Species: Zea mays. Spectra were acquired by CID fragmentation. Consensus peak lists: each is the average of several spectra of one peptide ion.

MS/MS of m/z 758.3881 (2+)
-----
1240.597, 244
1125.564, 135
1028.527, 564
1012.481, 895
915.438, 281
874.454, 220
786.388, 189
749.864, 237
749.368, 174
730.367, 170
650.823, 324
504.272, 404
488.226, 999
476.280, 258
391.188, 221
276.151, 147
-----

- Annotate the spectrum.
  - 276.151: y(2)+ +EK
- 488.226: y(4)+ +PD
- 786.388: y(8)+
- 1012.481: y(10)+ +PE
- 391.188: b(3)+ +KFD
- 504.272: b(4)+ +L
- 730.367: b(6)+ +PE
- 915.438: b(9)+ +GGA
- 1028.527: b(10)+ +I
- 1125.564: b(11)+ +P
- 1240.597: b(12)+ +D
- 476.280: a(4)+
- 749.368: precursor-H2O++
- 749.864: precursor-NH3++

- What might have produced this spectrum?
  * KFDLPEGGAIPDEK (99%)

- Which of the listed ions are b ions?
  b3, b4, b6, b9, b10, b11 and b12.